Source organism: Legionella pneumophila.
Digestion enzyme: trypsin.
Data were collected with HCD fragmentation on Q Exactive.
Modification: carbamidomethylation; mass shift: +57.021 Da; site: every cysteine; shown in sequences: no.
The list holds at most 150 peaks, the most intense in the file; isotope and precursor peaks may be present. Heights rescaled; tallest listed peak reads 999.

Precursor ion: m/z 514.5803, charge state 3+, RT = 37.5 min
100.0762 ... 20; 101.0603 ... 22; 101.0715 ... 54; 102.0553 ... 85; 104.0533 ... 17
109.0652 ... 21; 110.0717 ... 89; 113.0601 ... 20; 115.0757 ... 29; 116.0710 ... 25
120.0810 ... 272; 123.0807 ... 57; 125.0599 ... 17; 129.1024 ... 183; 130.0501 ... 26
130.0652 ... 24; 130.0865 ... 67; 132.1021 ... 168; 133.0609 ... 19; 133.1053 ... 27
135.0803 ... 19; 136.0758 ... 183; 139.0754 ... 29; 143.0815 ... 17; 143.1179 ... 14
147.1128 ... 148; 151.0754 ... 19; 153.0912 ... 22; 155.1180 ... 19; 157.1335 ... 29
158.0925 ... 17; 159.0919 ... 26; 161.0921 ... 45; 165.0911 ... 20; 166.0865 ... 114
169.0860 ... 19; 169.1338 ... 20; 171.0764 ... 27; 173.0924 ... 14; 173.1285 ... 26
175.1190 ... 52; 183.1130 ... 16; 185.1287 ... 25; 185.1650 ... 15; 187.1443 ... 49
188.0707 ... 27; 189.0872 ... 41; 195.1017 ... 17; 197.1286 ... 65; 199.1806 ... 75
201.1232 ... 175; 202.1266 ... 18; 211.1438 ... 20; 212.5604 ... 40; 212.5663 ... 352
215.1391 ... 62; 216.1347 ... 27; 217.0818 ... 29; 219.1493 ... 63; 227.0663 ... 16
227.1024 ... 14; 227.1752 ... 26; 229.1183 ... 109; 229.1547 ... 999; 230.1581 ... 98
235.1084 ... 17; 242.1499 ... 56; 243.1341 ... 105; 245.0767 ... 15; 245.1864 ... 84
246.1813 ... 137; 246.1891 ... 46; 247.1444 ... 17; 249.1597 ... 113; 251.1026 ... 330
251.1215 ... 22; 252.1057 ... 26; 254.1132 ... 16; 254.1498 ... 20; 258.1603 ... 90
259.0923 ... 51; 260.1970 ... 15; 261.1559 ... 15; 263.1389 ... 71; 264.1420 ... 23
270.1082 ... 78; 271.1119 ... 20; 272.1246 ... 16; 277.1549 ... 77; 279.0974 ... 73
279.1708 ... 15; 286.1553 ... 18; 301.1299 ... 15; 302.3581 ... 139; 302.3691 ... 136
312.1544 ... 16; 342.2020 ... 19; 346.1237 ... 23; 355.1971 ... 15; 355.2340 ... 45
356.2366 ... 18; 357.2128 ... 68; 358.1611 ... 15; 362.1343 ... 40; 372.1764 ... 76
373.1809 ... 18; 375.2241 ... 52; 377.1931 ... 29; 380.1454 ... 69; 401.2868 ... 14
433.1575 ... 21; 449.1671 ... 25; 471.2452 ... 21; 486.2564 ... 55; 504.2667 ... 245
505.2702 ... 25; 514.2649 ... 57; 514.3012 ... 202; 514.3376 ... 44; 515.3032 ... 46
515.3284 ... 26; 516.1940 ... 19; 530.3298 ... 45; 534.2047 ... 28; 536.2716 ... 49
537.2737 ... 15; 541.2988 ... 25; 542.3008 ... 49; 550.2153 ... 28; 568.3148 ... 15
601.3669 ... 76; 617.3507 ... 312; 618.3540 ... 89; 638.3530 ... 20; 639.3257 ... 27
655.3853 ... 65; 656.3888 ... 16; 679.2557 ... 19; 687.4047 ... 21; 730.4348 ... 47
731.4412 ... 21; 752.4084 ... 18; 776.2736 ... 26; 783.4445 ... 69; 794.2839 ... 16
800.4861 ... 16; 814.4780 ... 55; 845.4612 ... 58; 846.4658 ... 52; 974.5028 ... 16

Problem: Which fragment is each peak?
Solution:
mz,ion
147.1128,y1 +K
246.1813,y2 +V
375.2241,y3 +E
504.2667,y4 +E
617.3507,y5 +L
730.4348,y6 +I
845.4612,y7 +D
974.5028,y8 +E
279.0974,b2 +DY
380.1454,b3 +T
129.1024,y1-H2O
130.0865,y1-NH3
229.1547,y2-NH3
357.2128,y3-H2O
486.2564,y4-H2O
362.1343,b3-H2O
449.1671,b4-H2O
550.2153,b5-H2O
679.2557,b6-H2O
794.2839,b7-H2O
251.1026,a2
342.2020,internal DIL
346.1237,internal TED
358.1611,internal EDI
372.1764,internal LEE
433.1575,internal STED
471.2452,internal EDIL
102.0553,imm(E)
136.0758,imm(Y)
230.1581,y2-NH3 isotope
252.1057,a2 isotope
373.1809,internal LEE isotope
505.2702,y4 isotope
618.3540,y5 isotope
731.4412,y6 isotope
846.4658,y7 isotope

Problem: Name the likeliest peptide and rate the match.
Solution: {"DYTSTEDILEEVK": "99%"}

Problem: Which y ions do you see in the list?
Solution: y1, y2, y3, y4, y5, y6, y7 and y8.